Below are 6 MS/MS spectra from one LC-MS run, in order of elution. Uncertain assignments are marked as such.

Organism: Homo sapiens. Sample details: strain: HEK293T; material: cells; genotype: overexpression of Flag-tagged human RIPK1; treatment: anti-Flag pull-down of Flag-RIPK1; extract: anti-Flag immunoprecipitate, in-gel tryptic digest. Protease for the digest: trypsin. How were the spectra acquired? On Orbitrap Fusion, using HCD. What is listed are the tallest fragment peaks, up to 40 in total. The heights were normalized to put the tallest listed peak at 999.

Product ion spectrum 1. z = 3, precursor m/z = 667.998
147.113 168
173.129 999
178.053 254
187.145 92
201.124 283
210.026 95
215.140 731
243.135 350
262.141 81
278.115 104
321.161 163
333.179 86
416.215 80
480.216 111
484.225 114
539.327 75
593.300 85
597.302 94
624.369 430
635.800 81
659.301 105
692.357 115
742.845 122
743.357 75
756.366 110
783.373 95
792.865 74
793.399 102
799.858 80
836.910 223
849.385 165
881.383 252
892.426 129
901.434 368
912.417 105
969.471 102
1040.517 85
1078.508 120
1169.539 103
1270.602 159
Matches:
* SLESTTLTEKEGEIYC[Propionamide]K [good]
Peak identities: [(147.113, "y1"), (173.129, "a2"), (187.145, "int. TL-CO"), (201.124, "b2"), (215.140, "int. TL"), (243.135, "int. LE"), (321.161, "y2"), (484.225, "y3"), (597.302, "y4"), (635.800, "y10++"), (692.357, "y11++"), (783.373, "y6"), (793.399, "y13++"), (836.910, "y14++"), (892.426, "y15-H2O++"), (901.434, "y15++"), (912.417, "y7"), (1040.517, "y8"), (1270.602, "y10")]

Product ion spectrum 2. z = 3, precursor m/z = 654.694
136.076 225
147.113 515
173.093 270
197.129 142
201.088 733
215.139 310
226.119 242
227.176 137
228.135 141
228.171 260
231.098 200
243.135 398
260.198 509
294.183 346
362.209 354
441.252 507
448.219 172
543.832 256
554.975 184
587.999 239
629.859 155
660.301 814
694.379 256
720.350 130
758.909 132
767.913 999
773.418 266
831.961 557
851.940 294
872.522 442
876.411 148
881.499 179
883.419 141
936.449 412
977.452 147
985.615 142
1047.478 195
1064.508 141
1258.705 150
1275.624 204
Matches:
* AEVKFEGDTLVN[Deamidated]RIELK [good]
Peak identities: [(147.113, "y1"), (173.093, "a2"), (197.129, "int. TL-H2O"), (201.088, "b2"), (215.139, "int. TL"), (228.171, "int. VK"), (243.135, "int. IE"), (260.198, "y2"), (543.832, "y9++"), (554.975, "y14+++"), (587.999, "y15+++"), (629.859, "y11++"), (694.379, "y12++"), (758.909, "y13-H2O++"), (767.913, "y13++"), (831.961, "y14++"), (851.940, "b15++"), (872.522, "y7"), (876.411, "b8"), (881.499, "y15++"), (977.452, "b9"), (985.615, "y8"), (1258.705, "y11")]

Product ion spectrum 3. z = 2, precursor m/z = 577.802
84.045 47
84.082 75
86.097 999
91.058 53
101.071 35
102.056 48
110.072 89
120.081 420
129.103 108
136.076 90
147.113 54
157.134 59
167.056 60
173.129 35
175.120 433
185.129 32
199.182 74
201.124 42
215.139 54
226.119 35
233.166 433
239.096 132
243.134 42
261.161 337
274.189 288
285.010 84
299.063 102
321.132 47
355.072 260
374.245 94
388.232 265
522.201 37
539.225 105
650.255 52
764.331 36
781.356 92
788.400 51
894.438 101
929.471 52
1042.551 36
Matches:
* IFLLEC[Trioxidation]NVR [good]
Peak identities: [(84.045, "Imm-E-H2O"), (86.097, "Imm-L/I"), (102.056, "Imm-E"), (120.081, "Imm-F"), (175.120, "y1"), (215.139, "int. LE-CO"), (233.166, "a2"), (243.134, "int. LE"), (261.161, "b2"), (274.189, "y2"), (374.245, "b3"), (388.232, "y3"), (522.201, "y4-NH3"), (539.225, "y4"), (650.255, "y5-H2O"), (764.331, "y6-NH3"), (781.356, "y6"), (894.438, "y7")]

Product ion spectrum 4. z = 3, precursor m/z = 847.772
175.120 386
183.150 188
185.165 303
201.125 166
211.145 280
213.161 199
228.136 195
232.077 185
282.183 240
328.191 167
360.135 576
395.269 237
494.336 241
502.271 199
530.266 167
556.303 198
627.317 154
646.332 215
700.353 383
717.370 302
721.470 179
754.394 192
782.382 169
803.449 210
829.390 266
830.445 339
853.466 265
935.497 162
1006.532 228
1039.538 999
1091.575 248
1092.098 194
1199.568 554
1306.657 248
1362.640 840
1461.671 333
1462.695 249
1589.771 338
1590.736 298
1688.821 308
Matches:
* C[Propionamide]GQPLALVVQVYC[Carbamidomethyl]PLEGSPFHR [fair]
Peak identities: [(175.120, "y1"), (183.150, "int. PL-CO"), (185.165, "int. LV-CO"), (211.145, "int. PL"), (213.161, "int. LV"), (228.136, "int. VQ"), (232.077, "b2"), (282.183, "int. PLA"), (360.135, "b3"), (395.269, "int. PLAL"), (494.336, "int. PLALV"), (556.303, "y4"), (700.353, "y6"), (754.394, "b7"), (829.390, "y7"), (853.466, "b8"), (935.497, "b9-NH3"), (1039.538, "y9"), (1091.575, "y19++"), (1199.568, "y10"), (1362.640, "y11"), (1461.671, "y12"), (1589.771, "y13"), (1688.821, "y14")]

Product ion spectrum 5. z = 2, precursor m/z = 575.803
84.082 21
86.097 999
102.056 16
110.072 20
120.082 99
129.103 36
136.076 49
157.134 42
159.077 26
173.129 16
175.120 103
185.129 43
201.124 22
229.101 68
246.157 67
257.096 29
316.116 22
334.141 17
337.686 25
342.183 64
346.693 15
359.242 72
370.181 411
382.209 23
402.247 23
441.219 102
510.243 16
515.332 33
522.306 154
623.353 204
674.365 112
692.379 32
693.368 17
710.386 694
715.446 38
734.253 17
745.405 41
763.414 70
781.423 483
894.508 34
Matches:
* C[Pyro-carbamidomethyl]LLASTYLAR [fair]
Peak identities: [(86.097, "Imm-L/I"), (136.076, "Imm-Y"), (157.134, "int. LA-CO"), (159.077, "int. AS"), (175.120, "y1"), (185.129, "int. LA"), (229.101, "a2"), (246.157, "y2"), (257.096, "b2"), (342.183, "a3"), (346.693, "y6-H2O++"), (359.242, "y3"), (370.181, "b3"), (382.209, "y7-H2O++"), (441.219, "b4"), (510.243, "b5-H2O"), (522.306, "y4"), (623.353, "y5"), (692.379, "y6-H2O"), (710.386, "y6"), (763.414, "y7-H2O"), (781.423, "y7"), (894.508, "y8")]

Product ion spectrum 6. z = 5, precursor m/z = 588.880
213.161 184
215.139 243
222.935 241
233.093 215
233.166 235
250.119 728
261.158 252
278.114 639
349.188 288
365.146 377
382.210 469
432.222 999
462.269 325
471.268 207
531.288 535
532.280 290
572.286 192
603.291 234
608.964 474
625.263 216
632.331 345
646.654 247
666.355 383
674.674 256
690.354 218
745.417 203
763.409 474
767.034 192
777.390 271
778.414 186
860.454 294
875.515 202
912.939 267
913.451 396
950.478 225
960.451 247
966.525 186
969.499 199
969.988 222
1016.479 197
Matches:
* NYSPYYNTIDDLKDQIVDLTVGNNK plus a potassium ion in place of a proton (+37.956 Da), site not determined [tentative]
Peak identities: [(213.161, "int. IV"), (215.139, "int. TI"), (250.119, "a2"), (261.158, "y2"), (278.114, "b2"), (365.146, "b3"), (432.222, "y4"), (531.288, "y5"), (608.964, "y16+++"), (625.263, "b5"), (632.331, "y6"), (646.654, "y17+++"), (745.417, "y7"), (860.454, "y8"), (912.939, "y16++"), (969.499, "y17++")]